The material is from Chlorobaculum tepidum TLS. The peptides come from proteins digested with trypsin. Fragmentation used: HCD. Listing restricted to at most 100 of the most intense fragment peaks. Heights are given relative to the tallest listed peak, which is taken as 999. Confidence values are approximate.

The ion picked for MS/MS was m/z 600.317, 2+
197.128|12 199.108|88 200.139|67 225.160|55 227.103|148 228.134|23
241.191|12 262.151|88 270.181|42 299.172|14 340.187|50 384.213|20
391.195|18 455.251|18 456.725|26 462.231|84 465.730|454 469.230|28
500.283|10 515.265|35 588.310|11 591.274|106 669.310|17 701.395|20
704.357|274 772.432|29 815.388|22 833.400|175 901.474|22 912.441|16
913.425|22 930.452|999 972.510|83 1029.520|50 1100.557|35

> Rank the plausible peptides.
1. VAVPELEAESR (confident)

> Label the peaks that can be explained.
y2: 262.15
y3: 391.20
y4: 462.23
y5: 591.27
y6: 704.36
y7: 833.40
y8: 930.45
y8^2+: 465.73
y9: 1029.52
y9^2+: 515.27
y10: 1100.56
b3: 270.18
y7-H2O: 815.39
y8-H2O: 912.44
y8-NH3: 913.43
y8-H2O^2+: 456.73
internal-VP: 197.13
internal-PE-CO: 199.11
internal-PE: 227.10
internal-PEL: 340.19
internal-PELE: 469.23
internal-PELEAE: 669.31

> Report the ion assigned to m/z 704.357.
Peak m/z 704.357 -> y6: the last 6 residues (LEAESR), charge 1+.

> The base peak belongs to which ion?
Ion y8 is the peak at m/z 930.452: the last 8 residues (PELEAESR), charge 1+.